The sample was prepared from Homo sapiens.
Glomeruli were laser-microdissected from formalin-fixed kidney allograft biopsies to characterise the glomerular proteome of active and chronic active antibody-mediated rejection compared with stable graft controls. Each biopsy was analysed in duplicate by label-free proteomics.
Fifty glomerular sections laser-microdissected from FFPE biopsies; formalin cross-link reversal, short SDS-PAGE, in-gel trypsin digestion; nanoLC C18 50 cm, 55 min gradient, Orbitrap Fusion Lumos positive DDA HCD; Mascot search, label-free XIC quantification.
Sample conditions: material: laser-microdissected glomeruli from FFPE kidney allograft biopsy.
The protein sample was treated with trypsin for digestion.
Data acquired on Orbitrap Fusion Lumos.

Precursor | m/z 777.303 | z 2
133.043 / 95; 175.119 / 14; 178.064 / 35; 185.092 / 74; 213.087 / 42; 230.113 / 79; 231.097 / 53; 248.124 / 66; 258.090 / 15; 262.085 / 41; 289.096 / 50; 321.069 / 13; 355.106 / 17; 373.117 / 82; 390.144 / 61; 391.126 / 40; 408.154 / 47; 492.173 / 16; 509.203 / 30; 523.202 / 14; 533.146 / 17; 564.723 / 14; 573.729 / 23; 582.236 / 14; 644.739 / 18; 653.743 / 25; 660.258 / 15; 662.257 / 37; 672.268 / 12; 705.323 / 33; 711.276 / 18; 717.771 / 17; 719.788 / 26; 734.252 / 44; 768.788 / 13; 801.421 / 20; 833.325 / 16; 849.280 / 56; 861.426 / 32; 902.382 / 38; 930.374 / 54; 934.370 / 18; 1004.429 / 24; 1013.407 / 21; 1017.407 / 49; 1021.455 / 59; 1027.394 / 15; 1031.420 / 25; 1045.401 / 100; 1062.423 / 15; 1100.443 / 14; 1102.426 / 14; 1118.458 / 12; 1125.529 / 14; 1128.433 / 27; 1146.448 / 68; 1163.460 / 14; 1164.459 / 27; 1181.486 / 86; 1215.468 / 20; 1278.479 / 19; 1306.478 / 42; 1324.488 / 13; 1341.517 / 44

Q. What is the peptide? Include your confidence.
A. DPC(+57.02)C(+57.02)C(+57.02)RPVTC(+57.02)QT
Confidence: very high, 99%

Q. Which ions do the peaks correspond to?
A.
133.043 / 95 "imm(C(cam))"; 175.119 / 14 "?"; 178.064 / 35 "?"; 185.092 / 74 "a2"; 213.087 / 42 "b2"; 230.113 / 79 "y2-H2O"; 231.097 / 53 "y2-NH3"; 248.124 / 66 "y2"; 258.090 / 15 "int PC(+57.02)"; 262.085 / 41 "int TC(+57.02)"; 289.096 / 50 "int C(+57.02)Q"; 321.069 / 13 "int C(+57.02)C(+57.02)"; 355.106 / 17 "b3-H2O"; 373.117 / 82 "b3"; 390.144 / 61 "y3-H2O"; 391.126 / 40 "y3-NH3"; 408.154 / 47 "y3"; 492.173 / 16 "y4-NH3"; 509.203 / 30 "y4"; 523.202 / 14 "b8++"; 533.146 / 17 "b4"; 564.723 / 14 "b9-H2O++"; 573.729 / 23 "b9++"; 582.236 / 14 "y9-H2O++"; 644.739 / 18 "b10-H2O++"; 653.743 / 25 "b10++"; 660.258 / 15 "?"; 662.257 / 37 "y10-H2O++"; 672.268 / 12 "?"; 705.323 / 33 "y6"; 711.276 / 18 "y11-NH3++"; 717.771 / 17 "b11++"; 719.788 / 26 "y11++"; 734.252 / 44 "int PC(+57.02)C(+57.02)C(+57.02)R"; 768.788 / 13 "p-NH3++"; 801.421 / 20 "?"; 833.325 / 16 "?"; 849.280 / 56 "b6"; 861.426 / 32 "y7"; 902.382 / 38 "?"; 930.374 / 54 "?"; 934.370 / 18 "?"; 1004.429 / 24 "y8-NH3"; 1013.407 / 21 "?"; 1017.407 / 49 "a8"; 1021.455 / 59 "y8"; 1027.394 / 15 "b8-H2O"; 1031.420 / 25 "?"; 1045.401 / 100 "b8"; 1062.423 / 15 "?"; 1100.443 / 14 "?"; 1102.426 / 14 "?"; 1118.458 / 12 "a9"; 1125.529 / 14 "?"; 1128.433 / 27 "b9-H2O"; 1146.448 / 68 "b9"; 1163.460 / 14 "?"; 1164.459 / 27 "y9-NH3"; 1181.486 / 86 "y9"; 1215.468 / 20 "?"; 1278.479 / 19 "a10"; 1306.478 / 42 "b10"; 1324.488 / 13 "y10-NH3"; 1341.517 / 44 "y10"

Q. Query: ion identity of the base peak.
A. The signal at m/z 1045.401 is annotated b8: the first 8 residues (DPCCCRPV), charge 1+.

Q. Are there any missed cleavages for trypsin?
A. No missed sites.

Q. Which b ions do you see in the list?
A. b2, b3, b4, b6, b8, b9, b10 and b11.

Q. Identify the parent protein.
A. Keratin-associated protein 2-1 (KRTAP2-1, Q9BYU5), residues 27 to 38; it is shared, with other genes numbering 2.